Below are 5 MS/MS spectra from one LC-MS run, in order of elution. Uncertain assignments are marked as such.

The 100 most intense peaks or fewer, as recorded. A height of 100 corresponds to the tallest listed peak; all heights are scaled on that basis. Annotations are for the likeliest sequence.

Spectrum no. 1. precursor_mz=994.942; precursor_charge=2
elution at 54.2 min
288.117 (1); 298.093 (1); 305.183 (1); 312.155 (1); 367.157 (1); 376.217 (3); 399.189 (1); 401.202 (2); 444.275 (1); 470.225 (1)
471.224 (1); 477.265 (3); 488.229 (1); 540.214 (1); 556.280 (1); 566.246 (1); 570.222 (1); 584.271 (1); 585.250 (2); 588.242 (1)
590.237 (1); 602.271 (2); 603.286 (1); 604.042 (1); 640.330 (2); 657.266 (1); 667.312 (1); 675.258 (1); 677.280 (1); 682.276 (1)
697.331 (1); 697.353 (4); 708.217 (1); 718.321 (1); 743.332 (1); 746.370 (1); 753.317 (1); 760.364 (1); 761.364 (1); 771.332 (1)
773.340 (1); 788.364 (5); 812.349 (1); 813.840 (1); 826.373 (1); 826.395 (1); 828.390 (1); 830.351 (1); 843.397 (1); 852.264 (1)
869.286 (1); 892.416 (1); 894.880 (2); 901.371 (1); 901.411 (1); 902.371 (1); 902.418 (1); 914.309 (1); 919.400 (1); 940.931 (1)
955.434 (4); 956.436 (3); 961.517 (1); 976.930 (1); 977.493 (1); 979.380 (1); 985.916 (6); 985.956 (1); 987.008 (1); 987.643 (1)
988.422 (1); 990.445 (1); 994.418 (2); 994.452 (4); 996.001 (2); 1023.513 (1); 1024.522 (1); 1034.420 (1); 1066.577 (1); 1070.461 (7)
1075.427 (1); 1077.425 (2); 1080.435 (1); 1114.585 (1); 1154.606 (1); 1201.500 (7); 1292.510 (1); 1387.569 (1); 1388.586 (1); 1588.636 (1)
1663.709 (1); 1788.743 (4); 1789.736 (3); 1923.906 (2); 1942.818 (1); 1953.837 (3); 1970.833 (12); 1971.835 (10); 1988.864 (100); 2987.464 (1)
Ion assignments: 288.117 [SEA internal]; 305.183 [y3]; 312.155 [b3-H2O]; 376.217 [y4]; 401.202 [b4]; 470.225 [b5-H2O]; 471.224 [b5-H2O isotope]; 477.265 [y5]; 488.229 [b5]; 584.271 [b6-H2O]; 585.250 [b6-NH3]; 602.271 [b6]; 640.330 [y6]; 697.353 [y7]; 760.364 [a7]; 771.332 [b7-NH3]; 788.364 [b7]; 826.395 [y8]; 830.351 [y15^2]; 894.880 [y16^2]; 901.371 [b8-H2O]; 902.371 [b8-H2O isotope]; 919.400 [b8]; 955.434 [y9]; 956.436 [y9 isotope]; 985.916 [parent-H2O^2]; 1034.420 [b9]; 1070.461 [y10]; 1201.500 [y11]; 1292.510 [b11]; 1387.569 [y12]; 1588.636 [y14]; 1788.743 [y16]; 1789.736 [y16 isotope]; 1988.864 [parent]
Best candidate: LSEASNWMDEEGYTAGTK - 0.90
PTMs: none
Share of listed intensity explained: 70%
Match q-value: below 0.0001
Precursor neutral mass: 1987.869 Da

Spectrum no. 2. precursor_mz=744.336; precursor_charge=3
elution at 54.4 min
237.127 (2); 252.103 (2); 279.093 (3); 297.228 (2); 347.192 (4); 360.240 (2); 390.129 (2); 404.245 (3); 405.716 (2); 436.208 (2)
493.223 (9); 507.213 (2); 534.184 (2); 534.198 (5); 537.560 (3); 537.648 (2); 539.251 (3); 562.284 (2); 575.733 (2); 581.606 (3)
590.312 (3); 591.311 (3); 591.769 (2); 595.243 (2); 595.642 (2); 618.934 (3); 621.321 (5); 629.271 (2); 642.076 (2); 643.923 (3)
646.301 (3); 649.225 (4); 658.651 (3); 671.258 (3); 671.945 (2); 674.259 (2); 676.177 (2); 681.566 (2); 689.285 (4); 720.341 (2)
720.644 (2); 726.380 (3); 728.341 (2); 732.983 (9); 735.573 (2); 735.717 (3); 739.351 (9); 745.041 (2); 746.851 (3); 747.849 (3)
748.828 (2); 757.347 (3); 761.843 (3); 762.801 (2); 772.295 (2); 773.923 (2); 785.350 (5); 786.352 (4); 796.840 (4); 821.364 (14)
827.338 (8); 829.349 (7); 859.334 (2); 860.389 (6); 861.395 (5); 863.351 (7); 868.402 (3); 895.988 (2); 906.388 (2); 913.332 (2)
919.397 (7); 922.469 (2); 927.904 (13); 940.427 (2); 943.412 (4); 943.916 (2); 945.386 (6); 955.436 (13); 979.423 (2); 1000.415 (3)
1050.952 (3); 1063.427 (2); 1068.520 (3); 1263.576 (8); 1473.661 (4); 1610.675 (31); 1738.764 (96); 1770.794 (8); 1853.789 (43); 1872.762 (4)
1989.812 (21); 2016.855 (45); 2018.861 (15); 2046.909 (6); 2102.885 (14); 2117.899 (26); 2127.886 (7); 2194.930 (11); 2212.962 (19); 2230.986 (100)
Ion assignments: no ion series assigned
Best candidate: no confident match
Precursor neutral mass: 2229.986 Da

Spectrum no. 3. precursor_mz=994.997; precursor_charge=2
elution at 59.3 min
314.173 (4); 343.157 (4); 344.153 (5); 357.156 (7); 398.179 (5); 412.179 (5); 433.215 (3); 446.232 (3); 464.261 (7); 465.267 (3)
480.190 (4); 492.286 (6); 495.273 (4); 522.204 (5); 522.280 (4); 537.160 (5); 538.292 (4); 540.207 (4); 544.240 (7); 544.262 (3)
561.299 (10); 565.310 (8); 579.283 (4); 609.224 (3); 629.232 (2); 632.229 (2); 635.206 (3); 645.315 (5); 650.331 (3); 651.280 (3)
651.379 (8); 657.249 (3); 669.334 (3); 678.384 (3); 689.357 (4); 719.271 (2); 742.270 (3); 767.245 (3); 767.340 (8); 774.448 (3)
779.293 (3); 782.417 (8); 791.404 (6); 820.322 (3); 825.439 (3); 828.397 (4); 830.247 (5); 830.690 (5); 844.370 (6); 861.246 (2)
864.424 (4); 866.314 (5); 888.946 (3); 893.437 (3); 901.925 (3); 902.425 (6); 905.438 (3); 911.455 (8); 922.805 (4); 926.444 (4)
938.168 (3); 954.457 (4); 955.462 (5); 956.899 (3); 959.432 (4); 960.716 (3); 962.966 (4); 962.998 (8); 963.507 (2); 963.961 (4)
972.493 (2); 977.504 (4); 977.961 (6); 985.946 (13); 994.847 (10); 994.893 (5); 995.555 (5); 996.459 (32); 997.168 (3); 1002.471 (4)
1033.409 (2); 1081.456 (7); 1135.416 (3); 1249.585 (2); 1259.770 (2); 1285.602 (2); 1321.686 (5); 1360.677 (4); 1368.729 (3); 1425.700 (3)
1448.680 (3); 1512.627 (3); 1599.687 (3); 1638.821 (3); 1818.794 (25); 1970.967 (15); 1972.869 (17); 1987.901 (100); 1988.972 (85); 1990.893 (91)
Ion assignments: 464.261 [b4]; 465.267 [b4 isotope]; 565.310 [b5]; 678.384 [b6]; 774.448 [b7-NH3]; 962.998 [parent-CH4SO^2]; 963.507 [parent-CH4SO^2 isotope]; 1360.677 [y12-CH4SO]; 1638.821 [y14]
Best candidate: VNHITLILEGNDM(+15.99)SFNR - 0.90
PTMs: oxidation on M13
Share of listed intensity explained: 5%
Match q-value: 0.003
Precursor neutral mass: 1987.979 Da

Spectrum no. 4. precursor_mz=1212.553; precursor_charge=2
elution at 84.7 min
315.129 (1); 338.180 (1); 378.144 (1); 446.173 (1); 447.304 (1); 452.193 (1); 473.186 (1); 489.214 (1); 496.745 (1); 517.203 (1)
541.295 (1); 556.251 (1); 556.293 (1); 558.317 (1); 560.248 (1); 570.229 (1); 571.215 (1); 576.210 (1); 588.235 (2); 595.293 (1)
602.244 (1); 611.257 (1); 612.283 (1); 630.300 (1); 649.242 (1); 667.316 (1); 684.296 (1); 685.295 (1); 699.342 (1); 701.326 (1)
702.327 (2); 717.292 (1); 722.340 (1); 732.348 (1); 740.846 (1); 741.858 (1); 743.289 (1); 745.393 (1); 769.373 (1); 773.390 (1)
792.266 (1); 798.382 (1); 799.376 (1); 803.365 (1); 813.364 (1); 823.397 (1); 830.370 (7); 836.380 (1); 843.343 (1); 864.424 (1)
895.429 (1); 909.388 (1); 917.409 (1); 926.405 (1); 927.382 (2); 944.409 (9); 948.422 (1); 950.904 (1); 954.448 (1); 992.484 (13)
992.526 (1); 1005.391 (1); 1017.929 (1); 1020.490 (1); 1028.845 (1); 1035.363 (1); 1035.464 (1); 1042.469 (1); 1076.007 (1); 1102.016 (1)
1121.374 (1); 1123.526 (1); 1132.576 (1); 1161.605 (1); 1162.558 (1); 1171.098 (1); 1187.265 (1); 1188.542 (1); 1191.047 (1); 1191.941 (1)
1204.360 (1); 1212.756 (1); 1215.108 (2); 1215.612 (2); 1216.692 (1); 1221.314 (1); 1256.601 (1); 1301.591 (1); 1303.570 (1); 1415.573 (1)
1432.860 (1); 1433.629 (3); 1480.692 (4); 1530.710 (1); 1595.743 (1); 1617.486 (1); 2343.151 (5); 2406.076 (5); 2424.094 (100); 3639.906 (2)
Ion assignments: 315.129 [GDAA internal]; 338.180 [y2]; 446.173 [b4]; 452.193 [y3-NH3]; 489.214 [a5]; 517.203 [b5]; 556.251 [y4]; 560.248 [a6]; 570.229 [b6-H2O]; 588.235 [b6]; 701.326 [b7]; 740.846 [y12^2]; 798.382 [y6]; 830.370 [b8]; 895.429 [y7]; 926.405 [b9-H2O]; 927.382 [b9-NH3]; 944.409 [b9]; 954.448 [y16^2]; 992.484 [y8]; 1076.007 [y19^2]; 1123.526 [y9]; 1301.591 [b12]; 1480.692 [y12]; 2424.094 [parent]
Best candidate: C(+57.02)LGDAALENPPYMPPLESMYR - 0.90
PTMs: carbamidomethylation on C1
Share of listed intensity explained: 75%
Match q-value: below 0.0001
Precursor neutral mass: 2423.091 Da

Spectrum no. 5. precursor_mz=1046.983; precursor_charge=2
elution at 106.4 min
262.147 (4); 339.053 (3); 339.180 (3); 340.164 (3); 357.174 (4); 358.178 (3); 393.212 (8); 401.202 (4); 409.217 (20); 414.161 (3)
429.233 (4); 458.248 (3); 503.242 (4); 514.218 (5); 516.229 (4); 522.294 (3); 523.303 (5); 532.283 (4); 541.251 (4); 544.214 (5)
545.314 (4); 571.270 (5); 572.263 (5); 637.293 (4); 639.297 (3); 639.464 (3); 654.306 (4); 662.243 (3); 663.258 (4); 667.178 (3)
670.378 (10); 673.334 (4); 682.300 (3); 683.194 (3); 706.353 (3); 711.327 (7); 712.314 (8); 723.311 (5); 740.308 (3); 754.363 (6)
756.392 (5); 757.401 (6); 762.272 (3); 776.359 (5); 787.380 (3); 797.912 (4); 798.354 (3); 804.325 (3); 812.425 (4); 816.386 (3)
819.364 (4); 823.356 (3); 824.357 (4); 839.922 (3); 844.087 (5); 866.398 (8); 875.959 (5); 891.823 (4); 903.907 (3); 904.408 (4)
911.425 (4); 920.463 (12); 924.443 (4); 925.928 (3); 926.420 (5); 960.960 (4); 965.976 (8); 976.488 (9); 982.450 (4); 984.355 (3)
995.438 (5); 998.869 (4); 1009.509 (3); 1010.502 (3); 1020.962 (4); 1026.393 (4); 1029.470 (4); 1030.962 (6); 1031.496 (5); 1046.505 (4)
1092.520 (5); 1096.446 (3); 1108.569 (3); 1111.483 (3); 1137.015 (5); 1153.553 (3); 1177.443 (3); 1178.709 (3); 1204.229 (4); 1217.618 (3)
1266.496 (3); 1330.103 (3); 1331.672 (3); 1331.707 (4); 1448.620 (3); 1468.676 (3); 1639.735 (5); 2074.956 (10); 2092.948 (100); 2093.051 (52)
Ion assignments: 262.147 [y2]; 357.174 [b3]; 409.217 [y3]; 522.294 [y4]; 571.270 [b5]; 711.327 [b7-H2O]; 712.314 [b7-NH3]; 756.392 [y6]; 819.364 [y14^2]; 925.928 [y16^2]; 976.488 [y8]; 982.450 [y17^2]; 1448.620 [y12-NH3]; 2092.948 [parent]
Best candidate: ELNVDGTC(+57.02)LDGYSFIFSR - 0.90
PTMs: carbamidomethylation on C8
Share of listed intensity explained: 30%
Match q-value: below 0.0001
Precursor neutral mass: 2091.951 Da

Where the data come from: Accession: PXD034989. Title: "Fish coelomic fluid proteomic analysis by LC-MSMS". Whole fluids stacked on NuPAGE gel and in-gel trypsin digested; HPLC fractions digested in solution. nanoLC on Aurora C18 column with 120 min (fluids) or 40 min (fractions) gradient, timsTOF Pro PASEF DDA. Enzymatic digestion was performed using trypsin. The peptides were measured on timsTOF Pro.